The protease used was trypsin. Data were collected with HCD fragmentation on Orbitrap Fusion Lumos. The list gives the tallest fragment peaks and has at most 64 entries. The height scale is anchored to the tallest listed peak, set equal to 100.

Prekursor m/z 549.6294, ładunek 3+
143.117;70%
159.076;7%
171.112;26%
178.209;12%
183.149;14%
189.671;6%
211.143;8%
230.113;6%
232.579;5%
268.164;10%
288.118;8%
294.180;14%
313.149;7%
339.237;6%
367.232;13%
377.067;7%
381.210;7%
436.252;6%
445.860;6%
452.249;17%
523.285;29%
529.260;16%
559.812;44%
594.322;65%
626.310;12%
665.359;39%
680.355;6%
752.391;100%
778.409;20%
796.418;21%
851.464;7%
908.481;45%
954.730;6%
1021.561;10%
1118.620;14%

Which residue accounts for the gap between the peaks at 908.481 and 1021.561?
It works out to 113.080, which fits leucine or isoleucine (L/I) (residue mass 113.084).

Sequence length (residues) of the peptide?
The peptide has 18 residues.

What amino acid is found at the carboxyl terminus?
Lysine, symbol K.

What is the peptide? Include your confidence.
GIESAAPLGVSAAAASFK, 0.99

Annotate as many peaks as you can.
752.391 y8
143.117 a2
594.322 y6
908.481 y10
559.812 y12++
665.359 y7
523.285 y5
171.112 b2
796.418 b9
778.409 b9-H2O
452.249 y4
529.260 b6
183.149 PL-CO internal
294.180 y2
1118.620 y12
367.232 PLGV internal
626.310 b7
268.164 PLG internal
1021.561 y11
211.143 PL internal
288.118 ESA internal
381.210 y3
851.464 y9
159.076 SA internal
230.113 SAA internal

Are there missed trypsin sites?
Missed cleavages: none.

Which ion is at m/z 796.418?
m/z: 796.418 | Ion: b9 | Description: the first 9 residues (GIESAAPLG), charge 1+

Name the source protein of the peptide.
Uncharacterized protein MSMEG_4692/MSMEI_4575 (MSMEG_4692, A0R1B5), residues 118 to 135.